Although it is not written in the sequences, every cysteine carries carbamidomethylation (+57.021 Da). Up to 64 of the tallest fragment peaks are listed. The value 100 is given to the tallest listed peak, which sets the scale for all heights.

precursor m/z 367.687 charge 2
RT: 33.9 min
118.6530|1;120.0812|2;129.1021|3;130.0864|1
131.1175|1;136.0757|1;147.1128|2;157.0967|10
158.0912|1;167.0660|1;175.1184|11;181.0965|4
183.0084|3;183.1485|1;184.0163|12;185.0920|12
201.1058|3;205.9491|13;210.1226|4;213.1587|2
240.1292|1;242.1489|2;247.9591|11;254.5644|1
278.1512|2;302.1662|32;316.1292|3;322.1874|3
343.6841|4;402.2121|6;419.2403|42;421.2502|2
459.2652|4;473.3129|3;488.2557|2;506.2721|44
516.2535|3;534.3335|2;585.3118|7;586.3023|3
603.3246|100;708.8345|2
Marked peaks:
y_1 +R 175.12
y_2 +F 322.19
y_3 +P 419.24
y_4 +S 506.27
y_5 +P 603.32
y_5(2+) 302.17
b_3 +MPS 316.13
y_1-NH3 158.09
y_3-NH3 402.21
y_5-H2O 585.31
y_5-NH3 586.30
a_2 201.11
internal PS-CO 157.10
internal PS 185.09
imm F 120.08
Proposed sequence: MPSPFR
Confidence in the match: 99%
Elemental formula: C33H51N9O8S | Intensity explained: 76% | Bond coverage: 5 of 5 | Measured neutral mass: 733.359 Da | Order not fixed by the main ion series: none

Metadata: The sample material stems from Homo sapiens. Enzymatic digestion was performed using trypsin. The method of fragmentation was HCD.